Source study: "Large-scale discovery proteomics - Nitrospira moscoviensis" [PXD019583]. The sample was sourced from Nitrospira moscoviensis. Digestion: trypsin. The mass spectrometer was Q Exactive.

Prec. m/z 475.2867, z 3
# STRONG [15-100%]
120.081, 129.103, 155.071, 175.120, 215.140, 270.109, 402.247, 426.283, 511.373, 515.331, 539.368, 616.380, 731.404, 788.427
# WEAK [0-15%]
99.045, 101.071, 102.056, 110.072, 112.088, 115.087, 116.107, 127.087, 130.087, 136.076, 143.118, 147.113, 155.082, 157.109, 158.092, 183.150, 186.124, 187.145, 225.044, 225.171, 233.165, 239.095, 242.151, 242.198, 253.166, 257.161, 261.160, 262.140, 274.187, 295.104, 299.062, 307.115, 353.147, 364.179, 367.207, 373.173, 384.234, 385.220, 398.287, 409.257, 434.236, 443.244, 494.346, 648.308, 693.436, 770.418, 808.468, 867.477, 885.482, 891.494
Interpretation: RIVGLPGDTIQVR [almost certain]
Chemical formula: C62H110N20O18
Calculated mass: 1422.8307 Da
Intensity explained: 72%
Bond coverage: 9 of 12
Organism: Nitrospira moscoviensis
Neutral mass: 1422.838 Da
Peak labels: 101.071 imm. Q | 112.088 imm. R-NH3 | 127.087 b2-NH3++ | 155.082 int. PG | 157.109 y1-H2O+ | 158.092 y1-NH3+ | 175.120 y1+ | 187.145 int. TI-CO | 215.140 int. TI | 242.151 int. IQ | 242.198 a2+ | 253.166 b2-NH3+ | 257.161 y2-NH3+ | 270.109 int. PGD | 274.187 y2+ | 384.234 y3-H2O+ | 385.220 y3-NH3+ | 398.287 a4+ | 402.247 y3+ | 409.257 b4-NH3+ | 426.283 b4+ | 434.236 y8-H2O++ | 443.244 y8++ | 511.373 a5+ | 515.331 y4+ | 539.368 b5+ | 616.380 y5+ | 693.436 b7+ | 731.404 y6+ | 770.418 y7-H2O+ | 788.427 y7+ | 808.468 b8+ | 867.477 y8-H2O+ | 885.482 y8+